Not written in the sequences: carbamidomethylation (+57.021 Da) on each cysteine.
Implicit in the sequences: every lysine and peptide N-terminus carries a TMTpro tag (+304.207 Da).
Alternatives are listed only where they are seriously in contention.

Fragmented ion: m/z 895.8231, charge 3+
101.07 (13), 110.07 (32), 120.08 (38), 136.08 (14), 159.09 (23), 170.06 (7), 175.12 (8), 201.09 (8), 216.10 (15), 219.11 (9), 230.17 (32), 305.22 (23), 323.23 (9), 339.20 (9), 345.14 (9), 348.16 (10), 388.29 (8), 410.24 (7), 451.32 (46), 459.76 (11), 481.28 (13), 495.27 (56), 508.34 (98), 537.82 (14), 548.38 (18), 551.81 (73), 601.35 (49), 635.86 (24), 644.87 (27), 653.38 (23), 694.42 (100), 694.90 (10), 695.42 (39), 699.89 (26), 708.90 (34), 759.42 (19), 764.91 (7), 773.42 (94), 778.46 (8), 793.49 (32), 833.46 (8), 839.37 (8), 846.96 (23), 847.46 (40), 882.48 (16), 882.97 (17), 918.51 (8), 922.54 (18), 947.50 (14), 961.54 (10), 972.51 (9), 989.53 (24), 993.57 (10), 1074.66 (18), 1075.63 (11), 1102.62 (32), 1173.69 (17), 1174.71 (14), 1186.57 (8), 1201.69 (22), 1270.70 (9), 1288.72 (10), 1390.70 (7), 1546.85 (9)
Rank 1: RQEEAALVSQEFAEVWGK
Confidence: 99%
Other candidates: none in contention
Calculated monoisotopic mass: 2684.4419 Da | Precursor error: +2.1 ppm | Matched intensity: 72% | Protein's organism: Mus musculus | Order taken from the database: R1-E4
Matched peaks:
  101.07 imm Q
  120.08 imm F
  159.09 imm W
  201.09 internal EA
  216.10 internal SQ
  219.11 internal FA
  305.22 intact tag
  339.20 y3-NH3²⁺
  345.14 internal SQE
  348.16 internal EFA
  451.32 y1
  459.76 b5²⁺
  495.27 b6²⁺
  508.34 y2
  551.81 b7²⁺
  601.35 b8²⁺
  635.86 b9-H2O²⁺
  644.87 b9²⁺
  694.42 y3
  699.89 b10-H2O²⁺
  708.90 b10²⁺
  764.91 b11-NH3²⁺
  773.42 b11²⁺
  793.49 y4
  846.96 b12²⁺
  847.46 b4
  882.48 b13²⁺
  918.51 b5
  922.54 y5
  972.51 b6-NH3
  989.53 b6
  993.57 y6
  1102.62 b7
  1201.69 b8
  1270.70 b9-H2O
  1288.72 b9

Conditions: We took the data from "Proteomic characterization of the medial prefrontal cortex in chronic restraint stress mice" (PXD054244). The analysed material came from Mus musculus. Proteolytic enzyme: trypsin. Instrument | Orbitrap Fusion Lumos.